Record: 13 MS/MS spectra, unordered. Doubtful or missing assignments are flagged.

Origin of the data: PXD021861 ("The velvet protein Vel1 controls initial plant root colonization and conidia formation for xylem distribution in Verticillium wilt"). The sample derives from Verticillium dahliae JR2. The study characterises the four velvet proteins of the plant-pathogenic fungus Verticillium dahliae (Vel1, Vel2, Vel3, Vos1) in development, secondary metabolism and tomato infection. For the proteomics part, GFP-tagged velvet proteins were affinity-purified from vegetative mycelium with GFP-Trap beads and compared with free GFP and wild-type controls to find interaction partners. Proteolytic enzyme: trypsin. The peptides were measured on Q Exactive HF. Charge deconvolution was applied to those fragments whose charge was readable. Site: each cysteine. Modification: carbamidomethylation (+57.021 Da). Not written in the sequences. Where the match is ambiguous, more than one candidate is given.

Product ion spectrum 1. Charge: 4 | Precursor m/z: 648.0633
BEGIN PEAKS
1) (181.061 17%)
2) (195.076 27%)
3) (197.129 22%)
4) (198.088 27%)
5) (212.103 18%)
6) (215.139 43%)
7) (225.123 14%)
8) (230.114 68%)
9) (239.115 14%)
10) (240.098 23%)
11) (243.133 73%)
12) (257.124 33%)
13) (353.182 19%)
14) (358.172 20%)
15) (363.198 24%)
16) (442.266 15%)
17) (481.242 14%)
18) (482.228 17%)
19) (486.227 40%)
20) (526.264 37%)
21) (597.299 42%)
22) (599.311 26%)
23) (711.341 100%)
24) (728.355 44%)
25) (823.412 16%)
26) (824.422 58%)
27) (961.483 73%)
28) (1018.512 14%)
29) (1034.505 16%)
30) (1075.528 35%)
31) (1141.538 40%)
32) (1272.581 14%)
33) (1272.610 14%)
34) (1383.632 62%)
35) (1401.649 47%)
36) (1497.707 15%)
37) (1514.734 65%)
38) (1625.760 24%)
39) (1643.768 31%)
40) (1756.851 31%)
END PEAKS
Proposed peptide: unassigned

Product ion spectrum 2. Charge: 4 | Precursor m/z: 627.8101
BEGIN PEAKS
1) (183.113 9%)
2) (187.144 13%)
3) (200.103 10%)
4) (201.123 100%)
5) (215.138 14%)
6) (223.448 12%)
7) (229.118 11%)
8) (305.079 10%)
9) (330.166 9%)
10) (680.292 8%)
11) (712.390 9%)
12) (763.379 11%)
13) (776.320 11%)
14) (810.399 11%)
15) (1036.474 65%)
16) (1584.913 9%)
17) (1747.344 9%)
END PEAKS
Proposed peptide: unidentified

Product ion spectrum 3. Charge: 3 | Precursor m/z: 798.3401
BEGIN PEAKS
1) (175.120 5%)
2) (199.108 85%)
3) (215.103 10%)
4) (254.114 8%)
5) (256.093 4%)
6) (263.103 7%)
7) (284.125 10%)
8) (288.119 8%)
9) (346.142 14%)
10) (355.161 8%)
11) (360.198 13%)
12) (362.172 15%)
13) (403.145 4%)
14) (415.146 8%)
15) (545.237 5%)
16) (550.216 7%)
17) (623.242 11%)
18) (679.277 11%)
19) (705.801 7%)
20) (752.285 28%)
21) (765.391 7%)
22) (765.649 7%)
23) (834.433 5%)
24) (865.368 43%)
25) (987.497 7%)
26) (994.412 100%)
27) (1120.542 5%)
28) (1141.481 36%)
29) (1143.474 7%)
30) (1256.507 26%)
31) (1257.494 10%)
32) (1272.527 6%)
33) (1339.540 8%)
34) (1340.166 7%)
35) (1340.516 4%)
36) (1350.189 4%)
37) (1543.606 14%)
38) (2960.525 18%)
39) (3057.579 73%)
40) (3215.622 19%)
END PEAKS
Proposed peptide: unassigned

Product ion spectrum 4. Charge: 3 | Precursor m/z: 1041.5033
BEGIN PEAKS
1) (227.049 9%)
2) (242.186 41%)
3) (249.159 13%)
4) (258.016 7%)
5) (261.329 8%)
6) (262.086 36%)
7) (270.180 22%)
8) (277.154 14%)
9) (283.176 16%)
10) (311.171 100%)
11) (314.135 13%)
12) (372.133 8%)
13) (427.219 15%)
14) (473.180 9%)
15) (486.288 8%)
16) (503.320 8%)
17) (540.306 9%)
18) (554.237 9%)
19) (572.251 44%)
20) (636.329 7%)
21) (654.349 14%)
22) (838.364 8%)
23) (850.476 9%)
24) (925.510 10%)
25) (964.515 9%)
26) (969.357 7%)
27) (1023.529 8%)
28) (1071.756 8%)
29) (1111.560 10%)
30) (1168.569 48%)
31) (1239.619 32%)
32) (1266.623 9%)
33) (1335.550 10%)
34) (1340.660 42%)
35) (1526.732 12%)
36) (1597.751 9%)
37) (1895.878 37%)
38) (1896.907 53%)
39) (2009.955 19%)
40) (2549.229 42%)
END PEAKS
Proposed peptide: no confident match

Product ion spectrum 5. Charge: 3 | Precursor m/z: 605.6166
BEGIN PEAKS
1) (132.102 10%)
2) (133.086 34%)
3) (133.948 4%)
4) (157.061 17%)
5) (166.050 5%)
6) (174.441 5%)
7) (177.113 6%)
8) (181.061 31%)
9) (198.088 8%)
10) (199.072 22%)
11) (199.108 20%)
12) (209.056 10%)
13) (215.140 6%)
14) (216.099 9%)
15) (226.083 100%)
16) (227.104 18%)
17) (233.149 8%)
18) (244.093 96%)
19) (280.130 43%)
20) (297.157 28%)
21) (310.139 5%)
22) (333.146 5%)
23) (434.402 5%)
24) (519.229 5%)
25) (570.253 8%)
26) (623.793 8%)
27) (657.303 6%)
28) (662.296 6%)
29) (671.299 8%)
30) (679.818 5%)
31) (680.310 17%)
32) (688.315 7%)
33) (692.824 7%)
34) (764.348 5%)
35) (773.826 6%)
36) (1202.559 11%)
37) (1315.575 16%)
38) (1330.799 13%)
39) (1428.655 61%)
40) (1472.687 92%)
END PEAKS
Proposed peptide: no confident match

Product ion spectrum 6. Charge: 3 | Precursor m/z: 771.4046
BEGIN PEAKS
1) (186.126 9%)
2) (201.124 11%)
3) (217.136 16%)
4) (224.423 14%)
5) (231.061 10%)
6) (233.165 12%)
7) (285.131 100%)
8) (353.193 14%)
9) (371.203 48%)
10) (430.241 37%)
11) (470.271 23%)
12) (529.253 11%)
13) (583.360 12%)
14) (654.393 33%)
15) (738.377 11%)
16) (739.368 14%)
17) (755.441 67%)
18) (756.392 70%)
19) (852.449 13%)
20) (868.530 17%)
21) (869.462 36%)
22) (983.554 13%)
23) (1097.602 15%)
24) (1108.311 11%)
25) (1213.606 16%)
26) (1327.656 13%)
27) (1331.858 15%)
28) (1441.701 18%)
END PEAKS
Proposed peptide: no reliable match

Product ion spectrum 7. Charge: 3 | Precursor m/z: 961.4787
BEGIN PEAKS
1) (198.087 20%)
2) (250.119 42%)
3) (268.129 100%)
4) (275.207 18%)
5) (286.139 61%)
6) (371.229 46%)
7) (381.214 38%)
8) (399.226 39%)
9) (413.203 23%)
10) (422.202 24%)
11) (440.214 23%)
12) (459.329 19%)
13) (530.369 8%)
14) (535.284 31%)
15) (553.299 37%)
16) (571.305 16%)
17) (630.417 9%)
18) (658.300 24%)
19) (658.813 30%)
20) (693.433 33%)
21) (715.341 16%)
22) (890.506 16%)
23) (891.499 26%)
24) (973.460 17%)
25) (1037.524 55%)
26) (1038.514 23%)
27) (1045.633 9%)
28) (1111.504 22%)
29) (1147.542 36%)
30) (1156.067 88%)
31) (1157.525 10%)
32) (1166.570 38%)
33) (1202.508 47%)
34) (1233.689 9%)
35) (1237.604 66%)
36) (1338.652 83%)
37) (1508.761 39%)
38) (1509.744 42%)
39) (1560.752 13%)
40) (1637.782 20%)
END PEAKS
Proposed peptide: not identified

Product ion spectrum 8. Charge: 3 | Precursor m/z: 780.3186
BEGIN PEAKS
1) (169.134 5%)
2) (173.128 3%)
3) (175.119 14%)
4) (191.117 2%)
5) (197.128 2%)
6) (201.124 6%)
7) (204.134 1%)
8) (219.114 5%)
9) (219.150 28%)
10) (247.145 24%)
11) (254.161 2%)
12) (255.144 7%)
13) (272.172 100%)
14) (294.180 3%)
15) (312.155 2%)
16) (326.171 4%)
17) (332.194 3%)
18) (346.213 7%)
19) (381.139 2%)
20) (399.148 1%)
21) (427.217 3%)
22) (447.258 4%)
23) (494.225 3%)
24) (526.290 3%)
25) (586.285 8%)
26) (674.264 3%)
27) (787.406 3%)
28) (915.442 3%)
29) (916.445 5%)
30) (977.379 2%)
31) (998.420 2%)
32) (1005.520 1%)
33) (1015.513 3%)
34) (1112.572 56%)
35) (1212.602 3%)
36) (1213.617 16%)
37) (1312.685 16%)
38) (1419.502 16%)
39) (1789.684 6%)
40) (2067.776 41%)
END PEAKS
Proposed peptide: unassigned

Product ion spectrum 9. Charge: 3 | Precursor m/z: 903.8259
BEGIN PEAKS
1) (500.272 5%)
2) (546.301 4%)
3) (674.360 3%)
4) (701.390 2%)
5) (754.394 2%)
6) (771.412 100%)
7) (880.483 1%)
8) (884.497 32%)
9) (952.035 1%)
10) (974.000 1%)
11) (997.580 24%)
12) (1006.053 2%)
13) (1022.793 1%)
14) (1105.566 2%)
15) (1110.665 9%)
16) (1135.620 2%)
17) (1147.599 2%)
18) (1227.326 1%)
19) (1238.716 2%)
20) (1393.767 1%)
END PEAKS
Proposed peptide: unassigned

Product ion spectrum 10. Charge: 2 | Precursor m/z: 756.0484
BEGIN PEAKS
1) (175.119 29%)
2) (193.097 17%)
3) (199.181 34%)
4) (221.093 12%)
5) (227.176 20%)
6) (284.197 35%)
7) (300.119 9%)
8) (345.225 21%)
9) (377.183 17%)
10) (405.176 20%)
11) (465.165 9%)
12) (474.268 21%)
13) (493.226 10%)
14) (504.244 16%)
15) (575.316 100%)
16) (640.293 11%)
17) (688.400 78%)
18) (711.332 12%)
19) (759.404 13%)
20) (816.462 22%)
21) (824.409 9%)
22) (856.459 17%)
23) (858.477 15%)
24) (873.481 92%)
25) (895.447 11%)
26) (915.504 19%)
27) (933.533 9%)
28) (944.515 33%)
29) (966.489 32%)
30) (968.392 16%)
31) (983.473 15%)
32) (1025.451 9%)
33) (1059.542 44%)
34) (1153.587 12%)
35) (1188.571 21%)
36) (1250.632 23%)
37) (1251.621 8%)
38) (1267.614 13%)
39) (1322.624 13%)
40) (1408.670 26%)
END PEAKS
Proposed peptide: no reliable match

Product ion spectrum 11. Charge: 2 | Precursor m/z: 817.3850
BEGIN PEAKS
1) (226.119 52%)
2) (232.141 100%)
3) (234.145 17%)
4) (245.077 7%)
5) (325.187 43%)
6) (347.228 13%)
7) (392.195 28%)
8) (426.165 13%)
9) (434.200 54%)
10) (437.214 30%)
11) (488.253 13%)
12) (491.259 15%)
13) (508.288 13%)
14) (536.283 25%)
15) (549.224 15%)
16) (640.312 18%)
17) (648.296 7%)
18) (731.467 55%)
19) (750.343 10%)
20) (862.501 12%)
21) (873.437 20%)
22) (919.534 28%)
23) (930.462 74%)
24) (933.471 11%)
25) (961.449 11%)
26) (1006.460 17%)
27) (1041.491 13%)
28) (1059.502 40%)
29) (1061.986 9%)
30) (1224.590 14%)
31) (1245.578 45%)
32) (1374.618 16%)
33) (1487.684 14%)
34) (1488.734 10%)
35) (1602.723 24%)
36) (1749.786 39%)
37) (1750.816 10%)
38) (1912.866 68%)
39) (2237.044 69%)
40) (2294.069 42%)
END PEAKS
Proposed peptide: unidentified

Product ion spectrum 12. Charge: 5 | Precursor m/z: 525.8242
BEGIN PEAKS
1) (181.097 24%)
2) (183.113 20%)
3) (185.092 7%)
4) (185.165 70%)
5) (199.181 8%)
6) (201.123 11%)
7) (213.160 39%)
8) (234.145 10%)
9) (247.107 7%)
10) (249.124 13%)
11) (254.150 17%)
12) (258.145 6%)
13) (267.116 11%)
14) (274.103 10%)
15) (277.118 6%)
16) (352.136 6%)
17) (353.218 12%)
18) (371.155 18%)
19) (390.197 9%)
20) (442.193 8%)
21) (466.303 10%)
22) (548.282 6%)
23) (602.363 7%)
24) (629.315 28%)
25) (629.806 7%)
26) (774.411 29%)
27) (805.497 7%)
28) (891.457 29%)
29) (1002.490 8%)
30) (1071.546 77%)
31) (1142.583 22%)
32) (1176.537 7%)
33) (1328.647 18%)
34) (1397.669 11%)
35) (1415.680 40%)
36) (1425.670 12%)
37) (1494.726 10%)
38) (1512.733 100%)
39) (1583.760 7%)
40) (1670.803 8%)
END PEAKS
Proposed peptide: M(+15.99)FGFDEAKDNYDNAYRGDHESK
Confidence in the match: low
Fragment matches: 234.145 is y2; 1176.537 is y10; 352.136 is b3; 267.116 is a2

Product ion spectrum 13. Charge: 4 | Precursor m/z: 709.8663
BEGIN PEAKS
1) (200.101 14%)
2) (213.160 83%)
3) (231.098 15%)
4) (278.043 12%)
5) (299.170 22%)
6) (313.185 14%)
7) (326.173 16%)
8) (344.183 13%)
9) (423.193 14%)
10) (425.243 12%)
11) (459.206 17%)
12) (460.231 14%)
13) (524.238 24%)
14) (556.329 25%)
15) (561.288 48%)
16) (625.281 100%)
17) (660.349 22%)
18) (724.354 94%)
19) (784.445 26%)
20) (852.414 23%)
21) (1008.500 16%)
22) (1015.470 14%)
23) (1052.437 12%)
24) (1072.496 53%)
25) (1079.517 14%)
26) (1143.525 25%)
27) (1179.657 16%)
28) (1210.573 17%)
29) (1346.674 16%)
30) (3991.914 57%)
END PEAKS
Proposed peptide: VIITEIDPINALQAAMAGYQVTTM(+15.99)EK
Confidence in the match: high
Share of listed intensity explained: 81%
Fragment matches: 423.193 is y3; 524.238 is y4; 625.281 is y5; 724.354 is y6; 852.414 is y7; 1015.470 is y8; 1072.496 is y9; 1143.525 is y10; 213.160 is b2; 556.329 is b5; 784.445 is b7; 1179.657 is b11; 561.288 is y5-CH4SO; 1008.500 is y9-CH4SO; 1210.573 is y11-CH4SO; 200.101 is internal QA; 231.098 is internal TE; 299.170 is internal INA; 313.185 is internal ALQ; 326.173 is internal IDP; 344.183 is internal ITE; 459.206 is internal TEID